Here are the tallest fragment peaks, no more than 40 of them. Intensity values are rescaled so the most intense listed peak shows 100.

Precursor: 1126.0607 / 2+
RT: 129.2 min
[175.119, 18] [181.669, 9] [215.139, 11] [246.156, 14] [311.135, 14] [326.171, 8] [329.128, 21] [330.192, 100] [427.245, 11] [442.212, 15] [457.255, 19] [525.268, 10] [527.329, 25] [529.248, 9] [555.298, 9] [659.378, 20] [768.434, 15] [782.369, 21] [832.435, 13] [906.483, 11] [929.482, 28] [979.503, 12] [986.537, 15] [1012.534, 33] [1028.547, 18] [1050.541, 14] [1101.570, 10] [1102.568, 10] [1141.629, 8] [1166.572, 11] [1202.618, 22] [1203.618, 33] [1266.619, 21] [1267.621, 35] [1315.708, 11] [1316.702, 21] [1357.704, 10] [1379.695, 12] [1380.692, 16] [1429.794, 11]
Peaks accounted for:
* 175.119 = y1
* 215.139 = b2
* 246.156 = y2
* 326.171 = b3-H2O
* 329.128 = internal PAC(+57.02)
* 442.212 = internal PAC(+57.02)L
* 527.329 = y5
* 555.298 = internal PAC(+57.02)LI
* 768.434 = y8-CH4SO
* 832.435 = y8
* 979.503 = y9
* 986.537 = y10-CH4SO
* 1050.541 = y10
* 1101.570 = y11-CH4SO
* 1102.568 = y11-CH4SO iso1
* 1202.618 = y12-CH4SO
* 1203.618 = y12-CH4SO iso1
* 1266.619 = y12
* 1315.708 = y13-CH4SO
* 1379.695 = y13
* 1380.692 = y13 iso1
Rank 1: LTESPAC(+57.02)LITDAFGM(+15.99)TPALAR
How sure: fairly confident, 90%
Next best: none
Mods: carbamidomethylation on C7 and oxidation on M15
Calculated monoisotopic mass: 2250.1024 Da
Mass error: +2.0 ppm
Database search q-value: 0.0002

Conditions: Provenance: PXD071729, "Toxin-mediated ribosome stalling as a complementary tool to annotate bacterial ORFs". The material is from Mycobacterium tuberculosis H37Rv. Cleavage enzyme: trypsin. MS used: Orbitrap Eclipse.